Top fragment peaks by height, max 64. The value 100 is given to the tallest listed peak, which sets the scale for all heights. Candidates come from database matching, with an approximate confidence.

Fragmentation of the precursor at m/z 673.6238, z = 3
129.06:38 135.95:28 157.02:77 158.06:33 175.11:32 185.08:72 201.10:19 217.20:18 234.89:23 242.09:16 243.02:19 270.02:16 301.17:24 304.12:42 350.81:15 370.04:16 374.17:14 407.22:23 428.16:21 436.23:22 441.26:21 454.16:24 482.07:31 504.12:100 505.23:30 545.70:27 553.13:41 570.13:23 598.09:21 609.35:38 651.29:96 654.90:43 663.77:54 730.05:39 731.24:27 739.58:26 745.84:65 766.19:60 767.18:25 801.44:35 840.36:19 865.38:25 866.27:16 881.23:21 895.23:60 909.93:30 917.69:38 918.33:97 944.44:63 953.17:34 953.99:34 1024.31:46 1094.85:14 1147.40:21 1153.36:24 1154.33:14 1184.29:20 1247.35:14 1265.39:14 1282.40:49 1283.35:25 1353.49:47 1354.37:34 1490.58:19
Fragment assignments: {"y1 +R": 175.11, "y2 +E": 304.12, "y3²⁺ +E": 217.20, "y4 +A": 504.12, "y5 +F": 651.29, "y6 +D": 766.19, "y7 +E": 895.23, "y8 +E": 1024.31, "y9 +E": 1153.36, "y10 +E": 1282.40, "y11 +A": 1353.49, "y12 +H": 1490.58, "y12²⁺": 745.84, "y15²⁺ +SEQ": 918.33, "y16²⁺ +A": 953.17, "b2 +LA": 185.08, "b4²⁺ +SE": 201.10, "y10-NH3": 1265.39, "y14-H2O²⁺": 865.38, "a2 or y1-H2O": 157.02, "y4+i": 505.23, "y6+i": 767.18, "y9+i": 1154.33, "y10+i": 1283.35, "y11+i": 1354.37}
Likeliest peptide: LASEQHAEEEEDFAEER (0.99)
Elemental formula: C83H123N23O36
Calculated monoisotopic mass: 2017.8501 Da
Mass error: -0.3 ppm
Explained intensity: 52%
Bond coverage: 15 of 16
Measured neutral mass: 2017.850 Da
Order not fixed by the main ion series: S3-E4

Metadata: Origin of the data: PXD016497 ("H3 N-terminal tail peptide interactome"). The specimen is from Xenopus laevis. Sample conditions: material: egg extract; extract: biotinylated H3.3 N-terminal tail peptide pull-down, streptavidin beads. enzyme=trypsin. Instrument used: Orbitrap Fusion. Fragmentation used: HCD. Fragment masses are of low resolution, good to about 0.5 m/z.